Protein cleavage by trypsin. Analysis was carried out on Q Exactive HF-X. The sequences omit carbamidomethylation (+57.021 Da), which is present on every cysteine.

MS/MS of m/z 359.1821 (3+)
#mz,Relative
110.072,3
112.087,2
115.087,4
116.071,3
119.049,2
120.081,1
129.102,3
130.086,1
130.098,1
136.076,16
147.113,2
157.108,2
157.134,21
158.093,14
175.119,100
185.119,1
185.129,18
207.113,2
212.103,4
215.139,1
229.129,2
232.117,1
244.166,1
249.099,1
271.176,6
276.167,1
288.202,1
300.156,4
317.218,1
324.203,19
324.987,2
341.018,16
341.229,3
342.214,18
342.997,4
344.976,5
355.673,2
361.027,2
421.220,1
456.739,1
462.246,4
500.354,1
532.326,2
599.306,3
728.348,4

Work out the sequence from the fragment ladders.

The 3+ precursor at m/z 359.1821 corresponds to a neutral mass of 1074.524 Da.

y-ion ladder, read starting at the C-terminus, from H2O plus a proton (19.018):
y1 175.119: +156.101 = R
y2 276.167: +101.048 = T
y3 462.246: +186.079 = W
y4 599.306: +137.060 = H
y5 728.348: +129.042 = E
Difference between MH+ and the last y ion: 347.18 = a stretch of undetermined residues

So far the sequence reads {347.18}EHWTR, with masses in place of the unread parts.

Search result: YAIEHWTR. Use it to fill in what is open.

347.18: YAI, 347.185 by calculation
Whole peptide: calculated 1074.525 Da, measured 1074.524.

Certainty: secure, 99%
Assigned peaks:
immonium H 110.072
immonium R-NH3 112.087
immonium Y 136.076
y1-H2O 157.108
int. AI-CO 157.134
y1-NH3 158.093
y1 175.119
int. AI 185.129
a2 207.113
y2 276.167
y4^2 300.156
y5-H2O^2 355.673
y6^2 421.220
y7^2 456.739
y3 462.246
y4 599.306
y5 728.348